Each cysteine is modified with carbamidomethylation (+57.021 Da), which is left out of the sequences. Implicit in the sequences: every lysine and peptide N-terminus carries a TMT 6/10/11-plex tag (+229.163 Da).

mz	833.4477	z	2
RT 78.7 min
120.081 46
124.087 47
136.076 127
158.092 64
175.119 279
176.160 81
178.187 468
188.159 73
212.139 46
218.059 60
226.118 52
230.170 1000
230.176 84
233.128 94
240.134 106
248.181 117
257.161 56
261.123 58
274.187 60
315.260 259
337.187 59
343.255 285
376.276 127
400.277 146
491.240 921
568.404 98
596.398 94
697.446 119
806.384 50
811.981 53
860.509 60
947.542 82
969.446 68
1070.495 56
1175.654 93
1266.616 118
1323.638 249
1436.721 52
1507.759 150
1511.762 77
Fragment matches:
  136.076 imm. Y
  158.092 y1-NH3
  175.119 y1
  218.059 int GC
  230.170 whole tag
  257.161 y2-NH3
  274.187 y2
  315.260 a1
  343.255 b1
  400.277 b2
  491.240 y4
  568.404 a4
  596.398 b4
  697.446 b5
  806.384 y7
  860.509 b6
  947.542 b7
  969.446 y8
  1070.495 y9
  1175.654 b9
  1266.616 y11
  1323.638 y12
Suggested sequence: IGPVTYSIDGCVR
Estimated probability: 99%
Modified residues: only the fixed ones
Formula: C70[13C]4H121N18[15N]O22S
Error: +3.0 ppm
Share of listed intensity explained: 71%
Bond coverage: 9 of 12
Protein match: Laminin subunit alpha-2 (LAMA2, P24043)
Location: 2899-2911
Organism: Homo sapiens
Neutral mass: 1664.881 Da
Order not shown by the fragments: P3-V4, I8-D9, G10-C11

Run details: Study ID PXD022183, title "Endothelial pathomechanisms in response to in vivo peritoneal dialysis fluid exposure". Organism(s): Homo sapiens. The proteins were cleaved with trypsin. Fragmentation by HCD; spectra measured on Q Exactive.